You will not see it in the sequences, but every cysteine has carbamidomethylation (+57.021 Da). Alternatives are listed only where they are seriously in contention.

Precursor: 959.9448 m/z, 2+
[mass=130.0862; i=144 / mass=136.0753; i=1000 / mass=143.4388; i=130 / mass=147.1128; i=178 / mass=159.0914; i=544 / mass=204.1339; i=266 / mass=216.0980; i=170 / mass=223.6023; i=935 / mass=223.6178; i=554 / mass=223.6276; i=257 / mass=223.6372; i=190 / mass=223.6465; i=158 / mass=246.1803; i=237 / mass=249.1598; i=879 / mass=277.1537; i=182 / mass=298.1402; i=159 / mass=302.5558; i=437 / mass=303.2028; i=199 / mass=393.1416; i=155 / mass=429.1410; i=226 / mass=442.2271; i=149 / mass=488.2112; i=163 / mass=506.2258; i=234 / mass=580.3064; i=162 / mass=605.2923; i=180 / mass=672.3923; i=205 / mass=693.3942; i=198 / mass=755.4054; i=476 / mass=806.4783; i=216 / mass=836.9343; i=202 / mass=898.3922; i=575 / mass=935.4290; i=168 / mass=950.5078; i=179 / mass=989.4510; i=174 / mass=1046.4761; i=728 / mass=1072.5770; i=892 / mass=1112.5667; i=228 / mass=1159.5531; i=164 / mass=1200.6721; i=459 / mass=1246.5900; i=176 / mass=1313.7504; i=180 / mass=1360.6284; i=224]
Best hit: WGSDINSLGSYSYDAVGK
Posterior probability: 0.90
Alternative assignments: none
Modified residues: none
Molecular formula: C85H123N21O30
Monoisotopic mass: 1917.8745 Da
Precursor mass error: +0.3 ppm
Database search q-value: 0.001
Source protein: Polyamine oxidase 2 (KK1_041622, A0A151R3N7)
Residues: 395-412
Taxon: Cajanus cajan
Precursor neutral mass: 1917.875 Da
Ions assigned: 130.09 -> y1-17, 136.08 -> imm Y, 147.11 -> y1, 159.09 -> imm W, 204.13 -> y2, 303.20 -> y3, 989.45 -> y9, 1046.48 -> y10, 1159.55 -> y11, 1246.59 -> y12, 1360.63 -> y13
Another precursor seems to contribute: LYGGDVLKHEILGNYVK/2 at m/z 959.53, with 246.18 -> y2, 277.15 -> b2, 506.23 -> b5, 580.31 -> y5, 605.29 -> b6, 693.39 -> y6, 806.48 -> y7, 1072.58 -> y9, 1112.57 -> b10, 1200.67 -> y10, 1313.75 -> y11

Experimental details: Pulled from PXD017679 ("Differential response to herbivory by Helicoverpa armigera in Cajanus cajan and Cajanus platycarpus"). The specimen is from Cajanus cajan. Recorded for this sample: material: leaf. Digested with trypsin. Measured on Q Exactive HF.